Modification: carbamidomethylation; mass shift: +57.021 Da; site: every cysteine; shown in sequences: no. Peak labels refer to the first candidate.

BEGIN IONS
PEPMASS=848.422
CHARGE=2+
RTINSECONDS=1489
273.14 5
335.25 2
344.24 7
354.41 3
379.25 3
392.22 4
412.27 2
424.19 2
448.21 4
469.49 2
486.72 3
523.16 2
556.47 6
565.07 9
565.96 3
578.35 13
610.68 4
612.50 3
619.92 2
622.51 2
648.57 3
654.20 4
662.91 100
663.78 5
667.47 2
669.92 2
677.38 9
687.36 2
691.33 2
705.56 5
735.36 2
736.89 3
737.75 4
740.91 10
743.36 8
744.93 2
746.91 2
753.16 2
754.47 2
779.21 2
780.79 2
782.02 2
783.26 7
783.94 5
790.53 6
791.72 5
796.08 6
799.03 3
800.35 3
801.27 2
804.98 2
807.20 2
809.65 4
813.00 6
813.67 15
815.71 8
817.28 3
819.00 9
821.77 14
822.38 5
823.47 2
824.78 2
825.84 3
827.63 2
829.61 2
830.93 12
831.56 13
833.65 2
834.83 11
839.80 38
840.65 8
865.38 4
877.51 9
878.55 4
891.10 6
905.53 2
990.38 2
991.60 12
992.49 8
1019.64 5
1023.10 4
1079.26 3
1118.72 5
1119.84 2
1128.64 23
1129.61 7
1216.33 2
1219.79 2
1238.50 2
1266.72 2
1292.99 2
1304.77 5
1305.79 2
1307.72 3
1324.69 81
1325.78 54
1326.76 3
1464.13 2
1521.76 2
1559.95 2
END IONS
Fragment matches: 273.14: b3 | 335.25: y2 | 344.24: a4 | 392.22: y3 | 565.07: y9++ | 578.35: y4 | 662.91: y11++ | 677.38: y5 | 687.36: b7-H2O | 705.56: b7 | 740.91: y13++ | 790.53: y6 | 839.80: precursor-H2O++ | 877.51: y7 | 991.60: y8 | 992.49: y8 iso1 | 1019.64: b10 | 1118.72: b11 | 1119.84: b11 iso1 | 1128.64: y9 | 1129.61: y9 iso1 | 1304.77: b12 | 1305.79: b12 iso1 | 1307.72: y11-NH3 | 1324.69: y11 | 1325.78: y11 iso1 | 1521.76: b14
Peptide call: NTGVPVHNSIVWGCR (secure)
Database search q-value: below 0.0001 | Residues whose order the peaks leave open: N1-T2, P5-V6

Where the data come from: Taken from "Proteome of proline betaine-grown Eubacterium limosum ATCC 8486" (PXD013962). Biological source: Eubacterium limosum. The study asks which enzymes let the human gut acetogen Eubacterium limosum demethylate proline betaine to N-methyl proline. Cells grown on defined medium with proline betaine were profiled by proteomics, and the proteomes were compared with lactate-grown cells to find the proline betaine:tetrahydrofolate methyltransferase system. The sample: strain: ATCC 8486; material: cells; medium: defined medium with 50 mM proline betaine; treatment: growth substrate proline betaine. Enzyme used for proteolysis: trypsin. The spectra were recorded on Orbitrap Fusion. Fragment m/z values are accurate only to about 0.5.